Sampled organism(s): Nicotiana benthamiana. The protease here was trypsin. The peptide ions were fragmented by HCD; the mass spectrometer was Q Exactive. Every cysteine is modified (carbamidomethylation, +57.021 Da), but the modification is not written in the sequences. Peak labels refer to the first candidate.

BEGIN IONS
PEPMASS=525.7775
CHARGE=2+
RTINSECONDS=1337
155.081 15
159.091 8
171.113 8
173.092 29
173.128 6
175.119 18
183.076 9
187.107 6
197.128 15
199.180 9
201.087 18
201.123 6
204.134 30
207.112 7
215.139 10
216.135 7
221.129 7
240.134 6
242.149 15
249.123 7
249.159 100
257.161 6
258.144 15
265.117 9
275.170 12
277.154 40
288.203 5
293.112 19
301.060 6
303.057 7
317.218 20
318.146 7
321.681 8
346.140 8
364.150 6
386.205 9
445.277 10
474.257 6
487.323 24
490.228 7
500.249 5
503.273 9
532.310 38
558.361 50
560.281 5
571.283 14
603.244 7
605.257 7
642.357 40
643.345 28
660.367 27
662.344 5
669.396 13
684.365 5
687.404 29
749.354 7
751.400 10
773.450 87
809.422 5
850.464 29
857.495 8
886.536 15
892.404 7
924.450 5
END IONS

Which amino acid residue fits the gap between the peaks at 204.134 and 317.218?
Between the peaks lies a gap of 113.084, matching leucine or isoleucine (L/I), for which the residue mass is 113.084.

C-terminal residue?
K (lysine).

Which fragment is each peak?
204.134 = y2 | 317.218 = y3 | 487.323 = y5 | 558.361 = y6 | 687.404 = y7 | 850.464 = y8 | 201.087 = b2 | 364.150 = b3 | 187.107 = y2-NH3 | 669.396 = y7-H2O | 183.076 = b2-H2O | 346.140 = b3-H2O | 603.244 = b6-H2O | 173.092 = a2 | 242.149 = int. AGL

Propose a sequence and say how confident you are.
EAYEAGLLGK
Posterior probability: 99%
Apparently also in the isolation window: YLLQSGLQK, charge 2, m/z 525.30; its peaks: 275.170 = y2 | 277.154 = b2 | 445.277 = y4 | 532.310 = y5 | 660.367 = y6 | 773.450 = y7 | 886.536 = y8